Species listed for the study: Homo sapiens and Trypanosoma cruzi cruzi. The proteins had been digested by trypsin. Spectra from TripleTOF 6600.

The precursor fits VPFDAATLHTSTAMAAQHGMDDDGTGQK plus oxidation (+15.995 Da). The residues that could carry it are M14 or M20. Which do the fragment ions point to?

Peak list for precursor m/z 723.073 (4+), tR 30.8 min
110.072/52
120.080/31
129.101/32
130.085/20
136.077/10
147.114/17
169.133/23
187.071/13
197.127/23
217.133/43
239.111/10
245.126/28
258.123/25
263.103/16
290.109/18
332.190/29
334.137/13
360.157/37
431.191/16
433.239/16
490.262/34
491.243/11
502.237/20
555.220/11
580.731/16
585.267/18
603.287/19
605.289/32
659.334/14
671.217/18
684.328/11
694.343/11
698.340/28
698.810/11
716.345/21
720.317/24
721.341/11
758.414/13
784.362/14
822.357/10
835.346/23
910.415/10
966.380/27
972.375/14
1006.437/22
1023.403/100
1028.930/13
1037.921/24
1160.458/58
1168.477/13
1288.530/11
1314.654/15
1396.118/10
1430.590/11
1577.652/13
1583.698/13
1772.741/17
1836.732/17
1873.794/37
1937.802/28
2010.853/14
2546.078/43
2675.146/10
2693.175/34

M14 carries the modification: VPFDAATLHTSTAM[+15.9949]AAQHGMDDDGTGQK. ion(s): y9 at 966.380, y10 at 1023.403 and y11 at 1160.458 | fits: M14 | does not fit: M20.

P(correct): 0.99
Annotation: {"110.07": "imm(H)", "120.08": "imm(F)", "129.10": "y1-H2O", "130.09": "y1-NH3", "147.11": "y1", "169.13": "a2", "187.07": "internal-DA", "197.13": "b2", "217.13": "internal-PF-CO", "245.13": "internal-PF", "263.10": "internal-FD", "332.19": "y3", "334.14": "internal-FDA", "360.16": "internal-PFD", "431.19": "internal-PFDA", "433.24": "y4", "490.26": "y5", "580.73": "y11++", "605.29": "y6", "684.33": "b7-H2O", "720.32": "y7", "721.34": "b14-H2O++", "835.35": "y8", "966.38": "y9", "1023.40": "y10", "1028.93": "y20-H2O++", "1037.92": "y20++", "1160.46": "y11", "1288.53": "y12", "1430.59": "y14", "1577.65": "y15", "1772.74": "y18-CH4SO", "1836.73": "y18", "1873.79": "y19-CH4SO", "1937.80": "y19", "2010.85": "y20-CH4SO", "2546.08": "y25", "2675.15": "y26-H2O", "2693.18": "y26"}